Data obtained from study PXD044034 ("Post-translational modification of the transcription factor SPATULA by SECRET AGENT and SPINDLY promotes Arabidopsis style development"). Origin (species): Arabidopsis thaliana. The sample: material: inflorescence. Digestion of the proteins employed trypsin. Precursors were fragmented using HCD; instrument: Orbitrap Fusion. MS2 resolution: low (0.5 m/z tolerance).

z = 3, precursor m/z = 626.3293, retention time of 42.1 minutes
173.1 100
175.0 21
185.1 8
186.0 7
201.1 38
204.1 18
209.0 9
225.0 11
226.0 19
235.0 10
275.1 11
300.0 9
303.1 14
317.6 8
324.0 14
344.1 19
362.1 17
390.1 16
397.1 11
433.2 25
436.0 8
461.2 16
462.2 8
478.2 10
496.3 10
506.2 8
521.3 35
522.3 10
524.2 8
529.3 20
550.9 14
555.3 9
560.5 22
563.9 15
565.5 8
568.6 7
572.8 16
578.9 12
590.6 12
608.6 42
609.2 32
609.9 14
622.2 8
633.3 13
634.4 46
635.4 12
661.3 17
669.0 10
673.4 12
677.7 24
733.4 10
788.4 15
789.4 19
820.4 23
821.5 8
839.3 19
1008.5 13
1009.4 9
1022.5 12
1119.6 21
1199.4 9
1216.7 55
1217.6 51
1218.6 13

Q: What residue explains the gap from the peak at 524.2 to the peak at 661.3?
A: That is a gap of 137.1, so it matches histidine (H) (residue mass 137.1).

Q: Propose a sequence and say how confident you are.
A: SLVSHHPPSDSVLMSKR
Conf.: 99%

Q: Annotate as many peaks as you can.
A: 173.1: a2, 175.0: y1, 201.1: b2, 300.0: b3, 303.1: y2, 496.3: a5, 506.2: b5-H2O, 521.3: y4, 522.3: y4 iso1, 524.2: b5, 529.3: b10^2+, 560.5: y10^2+, 563.9: b11-H2O^2+, 568.6: b16^3+, 572.8: b11^2+, 608.6: y11^2+, 622.2: b12^2+, 634.4: y5, 635.4: y5 iso1, 661.3: b6, 733.4: y6, 788.4: b15^2+, 789.4: y14^2+, 820.4: y7, 821.5: y7 iso1, 1022.5: y9, 1119.6: y10, 1216.7: y11, 1217.6: y11 iso1

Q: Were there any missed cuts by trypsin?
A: Total missed: 1 (after K16).

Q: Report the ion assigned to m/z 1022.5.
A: m/z 1022.5 is identified as y9, representing the last 9 residues (SDSVLMSKR), charge 1+.